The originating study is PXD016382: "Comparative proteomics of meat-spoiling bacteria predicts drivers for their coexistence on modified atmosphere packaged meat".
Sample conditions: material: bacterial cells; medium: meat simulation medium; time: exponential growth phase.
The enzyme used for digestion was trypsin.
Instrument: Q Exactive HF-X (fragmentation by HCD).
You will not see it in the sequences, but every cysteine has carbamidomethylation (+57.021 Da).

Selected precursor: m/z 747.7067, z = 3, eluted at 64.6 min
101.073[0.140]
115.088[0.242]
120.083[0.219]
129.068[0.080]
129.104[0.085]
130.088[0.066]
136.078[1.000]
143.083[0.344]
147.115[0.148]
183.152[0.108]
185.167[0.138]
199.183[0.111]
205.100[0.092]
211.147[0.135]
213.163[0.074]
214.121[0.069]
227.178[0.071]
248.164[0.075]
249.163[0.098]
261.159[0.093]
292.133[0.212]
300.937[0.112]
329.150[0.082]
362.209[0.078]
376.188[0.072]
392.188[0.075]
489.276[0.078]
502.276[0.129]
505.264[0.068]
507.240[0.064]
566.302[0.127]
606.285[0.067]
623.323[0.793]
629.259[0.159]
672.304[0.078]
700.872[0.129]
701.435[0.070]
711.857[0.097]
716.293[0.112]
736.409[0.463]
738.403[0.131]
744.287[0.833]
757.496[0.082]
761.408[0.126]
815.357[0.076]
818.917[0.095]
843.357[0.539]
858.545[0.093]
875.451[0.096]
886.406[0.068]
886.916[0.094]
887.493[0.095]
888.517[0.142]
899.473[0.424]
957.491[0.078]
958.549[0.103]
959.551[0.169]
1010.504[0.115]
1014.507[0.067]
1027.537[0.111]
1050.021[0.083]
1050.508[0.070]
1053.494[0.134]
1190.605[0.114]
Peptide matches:
* AAADYLDVPLYQYLGGFNTK + a sodium ion in place of a proton (+21.982 Da) (site open) 0.90
Neutral mass: 2240.098 Da
Annotation:
147.12: y1
248.16: y2
362.21: y3
566.30: y5
623.32: y6
736.41: y7
899.47: y8
1027.54: y9
1190.61: y10
700.87: y12^2+
818.92: y14^2+
875.45: y15^2+
1014.51: y17^2+
1050.02: y18^2+
143.08: b2
214.12: b3
329.15: b4
129.10: y1-H2O
130.09: y1-NH3
1010.50: y9-NH3
505.26: y9-H2O^2+
115.09: a2
183.15: internal PL-CO
205.10: internal GF
211.15: internal PL
292.13: internal YQ
392.19: internal DYL
502.28: internal PLYQ
101.07: imm Q
120.08: imm F
136.08: imm Y